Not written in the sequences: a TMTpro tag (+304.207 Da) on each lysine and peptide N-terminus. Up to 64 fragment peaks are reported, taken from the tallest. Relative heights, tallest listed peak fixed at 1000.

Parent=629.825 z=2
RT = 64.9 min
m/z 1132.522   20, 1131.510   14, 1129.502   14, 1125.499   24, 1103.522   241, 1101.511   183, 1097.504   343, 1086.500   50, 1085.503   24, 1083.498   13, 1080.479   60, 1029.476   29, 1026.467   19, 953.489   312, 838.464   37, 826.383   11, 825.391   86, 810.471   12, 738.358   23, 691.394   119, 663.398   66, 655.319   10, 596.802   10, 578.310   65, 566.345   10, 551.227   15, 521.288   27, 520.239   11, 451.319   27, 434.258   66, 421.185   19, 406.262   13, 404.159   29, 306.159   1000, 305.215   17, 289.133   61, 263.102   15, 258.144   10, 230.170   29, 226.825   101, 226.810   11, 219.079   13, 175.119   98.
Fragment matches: y1 (175.119), y2 (306.159), y3 (421.185), y6 (738.358), y7 (825.391), b1 (434.258), b2 (521.288), b3 (578.310), b4 (691.394), b5 (838.464), b6 (953.489), y2-NH3 (289.133), y3-NH3 (404.159), y4-NH3 (551.227), a1 (406.262), a4 (663.398), a5 (810.471), int SGL (258.144), int FD (263.102), whole tag (305.215)
Leading candidate: ESGLFDMR
Certainty: almost certain, 99%
Modified residues: only the fixed ones; Molecular formula: C48[13C]7H88N12[15N]2O17S; Backbone bonds with an ion: 7 of 7; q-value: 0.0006; Neutral mass: 1257.635 Da

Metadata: Cleavage enzyme: trypsin. For these measurements the instrument was Orbitrap Fusion Lumos.